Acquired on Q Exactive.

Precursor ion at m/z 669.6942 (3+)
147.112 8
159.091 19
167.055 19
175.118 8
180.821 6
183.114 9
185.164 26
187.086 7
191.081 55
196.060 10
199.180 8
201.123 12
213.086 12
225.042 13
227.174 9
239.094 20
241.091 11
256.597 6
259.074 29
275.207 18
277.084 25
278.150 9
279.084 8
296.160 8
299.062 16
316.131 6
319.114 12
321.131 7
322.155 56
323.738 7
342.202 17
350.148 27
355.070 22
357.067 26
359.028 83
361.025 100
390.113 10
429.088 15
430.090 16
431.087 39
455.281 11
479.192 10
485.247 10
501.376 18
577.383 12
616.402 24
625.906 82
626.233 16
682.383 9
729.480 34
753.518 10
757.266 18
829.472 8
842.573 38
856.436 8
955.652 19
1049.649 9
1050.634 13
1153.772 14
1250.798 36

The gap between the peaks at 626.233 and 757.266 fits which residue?
A residue mass of 131.040, that of methionine (M), matches the observed gap of 131.033.

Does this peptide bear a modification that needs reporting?
Yes. Modification entry: oxidation on M4.

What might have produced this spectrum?
YWEM[Oxidation]MPPTILIDLLKK 85%; else YWEMM[Oxidation]PPTILIDLLKK 15%

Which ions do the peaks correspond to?
147.112,y1
159.091,imm. W
275.207,y2
278.150,int(PPT-H2O)
296.160,int(PPT)
322.155,a2
342.202,int(LID)
350.148,b2
455.281,int(ILID)
479.192,b3
501.376,y4
577.383,y10++
616.402,y5
625.906,y11++
626.233,b4
729.480,y6
757.266,b5
829.472,y14++
842.573,y7
955.652,y8
1153.772,y10
1250.798,y11

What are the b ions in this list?
b2, b3, b4 and b5.

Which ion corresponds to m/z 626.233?
m/z 626.233 corresponds to b4, i.e. the first 4 residues (YWEM), charge 1+.

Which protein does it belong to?
Condensin-2 complex subunit G2 (NCAPG2, Q86XI2), residues 407 to 422.